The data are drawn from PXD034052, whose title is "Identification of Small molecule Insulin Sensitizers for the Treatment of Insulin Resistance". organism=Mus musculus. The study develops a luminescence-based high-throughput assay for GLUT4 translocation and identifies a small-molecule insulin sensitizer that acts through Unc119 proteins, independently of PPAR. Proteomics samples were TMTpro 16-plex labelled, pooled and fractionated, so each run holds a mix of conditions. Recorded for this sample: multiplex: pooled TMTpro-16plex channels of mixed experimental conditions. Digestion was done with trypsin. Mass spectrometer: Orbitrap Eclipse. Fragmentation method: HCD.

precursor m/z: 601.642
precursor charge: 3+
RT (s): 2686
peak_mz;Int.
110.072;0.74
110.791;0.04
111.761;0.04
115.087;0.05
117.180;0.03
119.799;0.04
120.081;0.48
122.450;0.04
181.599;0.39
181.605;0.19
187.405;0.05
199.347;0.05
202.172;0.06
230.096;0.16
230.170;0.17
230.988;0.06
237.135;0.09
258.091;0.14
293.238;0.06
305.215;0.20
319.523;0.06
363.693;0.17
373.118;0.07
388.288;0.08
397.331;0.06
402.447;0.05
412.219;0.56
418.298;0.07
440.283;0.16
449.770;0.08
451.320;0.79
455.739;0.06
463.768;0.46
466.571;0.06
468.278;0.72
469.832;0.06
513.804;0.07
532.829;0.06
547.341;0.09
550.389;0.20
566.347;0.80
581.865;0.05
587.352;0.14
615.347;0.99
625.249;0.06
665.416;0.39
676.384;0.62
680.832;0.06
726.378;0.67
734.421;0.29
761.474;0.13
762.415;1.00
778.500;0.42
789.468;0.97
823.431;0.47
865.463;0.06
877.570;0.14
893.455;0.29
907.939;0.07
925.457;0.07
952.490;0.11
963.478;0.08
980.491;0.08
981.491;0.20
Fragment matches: 451.320 y1, 566.347 y2, 726.378 y3, 363.693 y3 2+, 823.431 y4, 412.219 y4 2+, 455.739 y5 2+, 468.278 b1, 615.347 b2, 762.415 b3, 893.455 b4, 980.491 b5, 440.283 a1, 587.352 a2, 734.421 a3, 865.463 a4, 952.490 a5, 230.096 int PC[Carbamidomethyl]-CO, 258.091 int PC[Carbamidomethyl], 373.118 int PC[Carbamidomethyl]D, 120.081 F immonium, 305.215 whole tag
Suggested sequence: [TMTpro]-YFFMSPC[Carbamidomethyl]DK[TMTpro] (confidence 99%)
Formula: C71[13C]14H125N13[15N]4O21S2
Calculated mass: 1801.9028 Da
Intensity explained: 56%
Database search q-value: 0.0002
Organism: Mus musculus
Residues whose order the peaks leave open: none